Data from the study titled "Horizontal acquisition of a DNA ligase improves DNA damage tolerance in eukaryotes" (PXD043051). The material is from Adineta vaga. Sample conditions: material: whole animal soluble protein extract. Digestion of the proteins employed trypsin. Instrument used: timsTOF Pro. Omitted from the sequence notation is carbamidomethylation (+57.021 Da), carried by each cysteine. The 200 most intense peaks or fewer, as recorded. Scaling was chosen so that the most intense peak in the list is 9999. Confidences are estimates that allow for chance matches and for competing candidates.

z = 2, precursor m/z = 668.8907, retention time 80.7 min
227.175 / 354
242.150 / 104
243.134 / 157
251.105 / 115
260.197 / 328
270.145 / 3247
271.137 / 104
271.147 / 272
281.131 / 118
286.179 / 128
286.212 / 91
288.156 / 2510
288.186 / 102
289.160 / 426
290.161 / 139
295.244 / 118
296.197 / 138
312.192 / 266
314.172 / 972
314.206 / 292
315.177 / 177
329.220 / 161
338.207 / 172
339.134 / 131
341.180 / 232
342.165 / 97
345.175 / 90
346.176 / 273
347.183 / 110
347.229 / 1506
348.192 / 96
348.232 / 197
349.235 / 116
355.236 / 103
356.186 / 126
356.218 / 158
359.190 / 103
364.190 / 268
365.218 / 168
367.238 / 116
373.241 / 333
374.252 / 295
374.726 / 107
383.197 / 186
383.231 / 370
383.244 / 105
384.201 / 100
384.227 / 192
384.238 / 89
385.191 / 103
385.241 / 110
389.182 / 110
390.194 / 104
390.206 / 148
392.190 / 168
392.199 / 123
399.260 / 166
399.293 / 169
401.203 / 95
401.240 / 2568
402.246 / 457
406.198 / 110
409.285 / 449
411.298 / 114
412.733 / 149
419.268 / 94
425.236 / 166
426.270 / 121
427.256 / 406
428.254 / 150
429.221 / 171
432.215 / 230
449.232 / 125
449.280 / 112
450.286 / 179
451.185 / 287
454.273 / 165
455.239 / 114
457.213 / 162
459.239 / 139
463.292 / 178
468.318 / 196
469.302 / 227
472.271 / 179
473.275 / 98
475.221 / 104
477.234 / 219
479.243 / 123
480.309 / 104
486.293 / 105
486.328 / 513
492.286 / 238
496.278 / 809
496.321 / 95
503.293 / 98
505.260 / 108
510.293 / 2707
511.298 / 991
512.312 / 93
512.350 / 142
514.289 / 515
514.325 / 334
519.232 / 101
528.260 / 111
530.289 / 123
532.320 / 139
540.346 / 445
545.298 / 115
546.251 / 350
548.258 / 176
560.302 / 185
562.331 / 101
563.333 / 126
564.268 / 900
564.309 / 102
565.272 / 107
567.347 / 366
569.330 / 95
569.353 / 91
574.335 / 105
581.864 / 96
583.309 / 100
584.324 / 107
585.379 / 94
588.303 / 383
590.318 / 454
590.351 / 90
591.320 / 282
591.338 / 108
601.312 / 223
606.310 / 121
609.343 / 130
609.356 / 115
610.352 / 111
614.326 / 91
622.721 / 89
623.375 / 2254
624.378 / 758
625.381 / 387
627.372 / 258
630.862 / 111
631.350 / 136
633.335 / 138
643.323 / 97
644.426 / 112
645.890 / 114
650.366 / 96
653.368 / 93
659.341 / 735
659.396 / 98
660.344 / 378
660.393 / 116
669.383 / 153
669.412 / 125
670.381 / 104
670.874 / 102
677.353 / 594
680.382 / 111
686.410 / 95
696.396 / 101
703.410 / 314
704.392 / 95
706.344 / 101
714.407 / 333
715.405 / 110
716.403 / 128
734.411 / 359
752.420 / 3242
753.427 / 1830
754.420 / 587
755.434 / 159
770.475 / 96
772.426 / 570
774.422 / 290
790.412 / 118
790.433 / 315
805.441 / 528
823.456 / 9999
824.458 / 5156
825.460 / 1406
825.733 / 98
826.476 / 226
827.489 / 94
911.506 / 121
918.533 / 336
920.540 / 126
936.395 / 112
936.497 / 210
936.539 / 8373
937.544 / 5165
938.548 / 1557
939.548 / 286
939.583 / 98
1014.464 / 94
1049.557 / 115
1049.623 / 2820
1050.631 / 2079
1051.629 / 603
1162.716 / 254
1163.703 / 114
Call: SSLLLAEIYSLK, 0.99
Modified residues: none
Monoisotopic mass: 1335.7650 Da
Explained intensity: 73%
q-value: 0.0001
Precursor neutral mass: 1335.767 Da
Order taken from the database: L11-K12
Peak assignments: 260.197 -> y2, 347.229 -> y3, 510.293 -> y4, 623.375 -> y5, 752.420 -> y6, 823.456 -> y7, 936.539 -> y8, 1049.623 -> y9, 1162.716 -> y10, 581.864 -> y10^2+, 288.156 -> b3, 401.240 -> b4, 514.325 -> b5, 714.407 -> b7, 827.489 -> b8, 329.220 -> y3-18, 492.286 -> y4-18, 734.411 -> y6-18, 805.441 -> y7-18, 918.533 -> y8-18, 270.145 -> b3-18, 383.231 -> b4-18, 567.347 -> b6-18, 696.396 -> b7-18, 486.328 -> a5, 686.410 -> a7, 227.175 -> int. LL, 243.134 -> int. EI, 251.105 -> int. YS, 296.197 -> int. SLL-18, 314.172 -> int. LAE, 314.206 -> int. SLL, 346.176 -> int. IYS-18, 364.190 -> int. IYS, 406.198 -> int. EIY, 411.298 -> int. LLLA, 427.256 -> int. LLAE, 477.234 -> int. AEIY, 271.147 -> b3-18 isotope, 289.160 -> b3 isotope, 290.161 -> b3 2nd isotope, 315.177 -> int. LAE isotope, 347.183 -> int. IYS-18 isotope, 348.232 -> y3 isotope, 402.246 -> b4 isotope, 511.298 -> y4 isotope, 624.378 -> y5 isotope, 625.381 -> y5 2nd isotope, 715.405 -> b7 isotope, 753.427 -> y6 isotope, 824.458 -> y7 isotope, 825.460 -> y7 2nd isotope, 937.544 -> y8 isotope, 938.548 -> y8 2nd isotope, 939.548 -> y8 3rd isotope, 1050.631 -> y9 isotope, 1051.629 -> y9 2nd isotope